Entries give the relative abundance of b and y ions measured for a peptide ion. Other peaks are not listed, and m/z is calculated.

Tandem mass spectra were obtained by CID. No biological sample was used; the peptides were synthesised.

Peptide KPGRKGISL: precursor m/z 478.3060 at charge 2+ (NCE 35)
219.134 5 y(2)
226.155 5 b(2)
365.732 1 y(7)++
369.243 14 b(7)++
389.239 1 y(4)
412.759 47 b(8)++
414.259 100 y(8)++
439.278 3 b(4)
517.334 3 y(5)
567.373 4 b(5)
730.457 16 y(7)
737.478 3 b(7)
827.510 49 y(8)

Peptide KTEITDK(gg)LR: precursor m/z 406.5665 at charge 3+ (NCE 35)
175.119 34 y(1)
230.150 5 b(2)
265.674 61 y(3)++
287.166 16 b(5)++
288.203 100 y(2)
323.188 48 y(4)++
344.679 13 b(6)++
359.193 22 b(3)
373.711 79 y(5)++
430.253 27 y(6)++
465.748 20 b(7)++
472.277 75 b(4)
494.775 60 y(7)++
522.290 20 b(8)++
530.341 55 y(3)
545.299 54 y(8)++
573.324 32 b(5)
645.368 58 y(4)
688.351 24 b(6)
746.416 14 y(5)
859.500 6 y(6)

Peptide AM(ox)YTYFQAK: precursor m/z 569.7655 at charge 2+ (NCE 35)
218.150 3 y(2)
219.080 18 b(2)
328.674 1 y(5)++
346.208 4 y(3)
382.143 12 b(3)
483.191 8 b(4)
493.277 17 y(4)
534.247 13 y(8)++
646.254 4 b(5)
656.340 19 y(5)
757.388 34 y(6)
793.323 2 b(6)
920.451 100 y(7)
921.381 40 b(7)
992.418 3 b(8)

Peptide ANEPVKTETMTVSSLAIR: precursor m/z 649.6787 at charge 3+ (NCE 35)
280.182 2 y(5)++
288.203 38 y(2)
315.130 11 b(3)
323.698 2 y(6)++
359.240 75 y(3)
370.701 2 b(7)++
373.232 8 y(7)++
412.183 8 b(4)
423.756 8 y(8)++
472.324 62 y(4)
485.746 12 b(9)++
489.276 7 y(9)++
511.251 17 b(5)
539.800 4 y(10)++
551.266 22 b(10)++
559.356 83 y(5)
601.790 58 b(11)++
604.321 9 y(11)++
639.346 36 b(6)
646.388 45 y(6)
694.840 57 b(13)++
718.893 2 y(13)++
738.356 14 b(14)++
740.394 13 b(7)
745.457 50 y(7)
768.427 4 y(14)++
794.898 37 b(15)++
816.953 17 y(15)++
830.417 57 b(16)++
846.504 28 y(8)
869.436 100 b(8)
881.474 8 y(16)++
886.959 21 b(17)++
938.496 2 y(17)++
970.484 9 b(9)
977.545 5 y(9)
1101.525 11 b(10)
1202.572 8 b(11)

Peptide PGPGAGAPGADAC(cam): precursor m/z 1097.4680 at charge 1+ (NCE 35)
380.193 3 b(5)
437.214 3 b(6)
508.251 28 b(7)
590.224 99 y(6)
605.304 2 b(8)
661.261 9 y(7)
662.326 4 b(9)
718.282 7 y(8)
733.363 19 b(10)
789.320 2 y(9)
846.341 2 y(10)
848.390 100 b(11)
919.427 21 b(12)
943.394 74 y(11)
1000.415 12 y(12)

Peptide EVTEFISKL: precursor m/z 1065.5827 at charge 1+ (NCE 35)
330.166 3 b(3)
347.229 13 y(3)
459.209 33 b(4)
460.313 27 y(4)
606.277 93 b(5)
607.381 48 y(5)
719.361 100 b(6)
736.424 14 y(6)
806.393 51 b(7)
837.472 36 y(7)
934.488 44 b(8)
936.540 15 y(8)

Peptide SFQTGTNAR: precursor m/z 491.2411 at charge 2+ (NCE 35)
175.119 3 y(1)
235.108 27 b(2)
246.156 6 y(2)
360.199 15 y(3)
363.166 22 b(3)
374.191 100 y(7)++
447.725 6 y(8)++
461.247 21 y(4)
464.214 40 b(4)
518.268 62 y(5)
521.235 8 b(5)
619.316 94 y(6)
622.283 6 b(6)
736.326 2 b(7)
747.374 48 y(7)
807.363 2 b(8)

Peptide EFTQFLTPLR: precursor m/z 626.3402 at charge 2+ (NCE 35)
277.118 3 b(2)
378.166 2 b(3)
385.256 90 y(3)
437.761 2 y(7)++
486.303 100 y(4)
488.285 25 y(8)++
506.225 5 b(4)
599.388 50 y(5)
653.293 14 b(5)
746.456 34 y(6)
766.377 27 b(6)
867.425 23 b(7)
874.515 9 y(7)
964.477 2 b(8)
975.562 11 y(8)
1077.562 3 b(9)

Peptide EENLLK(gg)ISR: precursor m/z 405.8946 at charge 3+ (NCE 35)
175.119 3 y(1)
188.121 2 y(3)++
262.151 23 y(2)
309.190 100 y(4)++
365.732 25 y(5)++
375.235 48 y(3)
421.224 2 b(6)++
422.274 3 y(6)++
479.296 3 y(7)++
486.219 3 b(4)
599.304 4 b(5)
617.373 1 y(4)

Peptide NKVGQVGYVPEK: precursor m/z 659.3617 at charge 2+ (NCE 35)
276.155 3 y(2)
342.214 21 b(3)
373.208 85 y(3)
399.235 6 b(4)
460.248 3 y(8)++
472.277 21 y(4)
473.261 3 b(9)++
527.294 11 b(5)
586.309 1 b(11)++
602.340 31 y(11)++
626.362 23 b(6)
635.340 4 y(5)
683.383 3 b(7)
692.361 32 y(6)
791.430 20 y(7)
846.447 18 b(8)
919.488 7 y(8)
945.515 100 b(9)
976.510 89 y(9)
1042.568 2 b(10)
1075.578 4 y(10)
1171.611 5 b(11)

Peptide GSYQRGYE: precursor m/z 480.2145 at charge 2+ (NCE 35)
145.061 1 b(2)
148.060 26 y(1)
308.124 5 b(3)
311.124 14 y(2)
325.156 1 b(6)++
368.145 7 y(3)
406.688 25 b(7)++
408.188 100 y(6)++
436.183 7 b(4)
451.704 6 y(7)++
524.246 24 y(4)
592.284 19 b(5)
649.305 14 b(6)
652.305 33 y(5)
812.369 86 b(7)
815.368 18 y(6)